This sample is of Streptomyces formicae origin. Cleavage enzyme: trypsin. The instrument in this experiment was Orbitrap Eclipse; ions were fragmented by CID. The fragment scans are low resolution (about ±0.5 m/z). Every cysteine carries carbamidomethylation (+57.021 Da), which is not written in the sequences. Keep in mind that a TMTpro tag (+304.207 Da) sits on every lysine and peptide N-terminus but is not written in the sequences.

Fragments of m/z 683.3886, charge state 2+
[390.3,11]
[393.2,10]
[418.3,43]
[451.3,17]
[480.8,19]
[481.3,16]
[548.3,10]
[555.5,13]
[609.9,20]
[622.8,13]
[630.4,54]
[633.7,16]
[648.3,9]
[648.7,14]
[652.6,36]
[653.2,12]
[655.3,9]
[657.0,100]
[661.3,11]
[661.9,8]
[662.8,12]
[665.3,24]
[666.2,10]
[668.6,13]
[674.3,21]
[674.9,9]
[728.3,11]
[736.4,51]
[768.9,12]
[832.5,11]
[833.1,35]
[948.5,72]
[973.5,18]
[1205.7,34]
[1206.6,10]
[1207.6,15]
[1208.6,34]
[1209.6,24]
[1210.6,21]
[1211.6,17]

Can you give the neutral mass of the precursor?
Evaluating 2 × (m/z − 1.00728) gives 1364.763 Da.

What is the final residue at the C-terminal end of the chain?
Residue: arginine (R).

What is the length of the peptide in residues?
Length: 9 residues.

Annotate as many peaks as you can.
948.5 y8 | 630.4 b3 | 736.4 y6 | 418.3 b1 | 674.3 parent-H2O++ | 973.5 b6 | 390.3 a1 | 393.2 y3

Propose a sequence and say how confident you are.
1. LPDITEFAR - 98%

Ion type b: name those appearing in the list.
b1, b3 and b6.

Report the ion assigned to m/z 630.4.
At m/z 630.4: b3, corresponding to the first 3 residues (LPD), charge 1+.